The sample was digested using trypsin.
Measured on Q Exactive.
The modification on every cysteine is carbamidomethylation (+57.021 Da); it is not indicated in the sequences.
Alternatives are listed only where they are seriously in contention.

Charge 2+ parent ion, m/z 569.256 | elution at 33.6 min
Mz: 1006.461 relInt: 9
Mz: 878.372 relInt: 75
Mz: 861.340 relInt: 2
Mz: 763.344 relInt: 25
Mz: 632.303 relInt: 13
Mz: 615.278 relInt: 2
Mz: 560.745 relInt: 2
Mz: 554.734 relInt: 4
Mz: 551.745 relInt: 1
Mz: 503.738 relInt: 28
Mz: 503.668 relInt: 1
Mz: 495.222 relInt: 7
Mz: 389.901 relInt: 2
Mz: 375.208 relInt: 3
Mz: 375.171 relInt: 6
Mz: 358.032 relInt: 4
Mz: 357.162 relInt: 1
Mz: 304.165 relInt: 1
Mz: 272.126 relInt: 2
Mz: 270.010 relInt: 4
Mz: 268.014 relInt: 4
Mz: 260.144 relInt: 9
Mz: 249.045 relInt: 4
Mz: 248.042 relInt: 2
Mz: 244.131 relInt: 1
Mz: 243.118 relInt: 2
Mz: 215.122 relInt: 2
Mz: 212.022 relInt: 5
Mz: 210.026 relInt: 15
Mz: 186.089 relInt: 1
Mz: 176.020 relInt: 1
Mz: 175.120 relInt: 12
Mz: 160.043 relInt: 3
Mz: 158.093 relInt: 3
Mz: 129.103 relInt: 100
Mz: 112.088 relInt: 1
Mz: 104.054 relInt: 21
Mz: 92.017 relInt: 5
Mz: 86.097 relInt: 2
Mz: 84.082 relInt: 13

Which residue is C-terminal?
Arginine (R).

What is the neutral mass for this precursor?
1136.497 Da, the result of (m/z minus 1.00728) times 2.

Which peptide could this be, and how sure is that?
  MKDMQEAER (prob. 0.99)

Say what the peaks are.
878.372	y7
503.738	y8²⁺
763.344	y6
104.054	M immonium
84.082	K-NH3 immonium
632.303	y5
175.120	y1
1006.461	y8
260.144	b2
495.222	y8-NH3²⁺
375.171	b3
158.093	y1-NH3
243.118	b2-NH3
560.745	parent-NH3²⁺
615.278	y5-NH3
861.340	y7-NH3
244.131	int(KD)
357.162	b3-H2O
112.088	R-NH3 immonium
304.165	y2

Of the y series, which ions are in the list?
y1, y2, y5, y6, y7 and y8.

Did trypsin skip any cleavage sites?
Yes; the enzyme missed 1, after K2.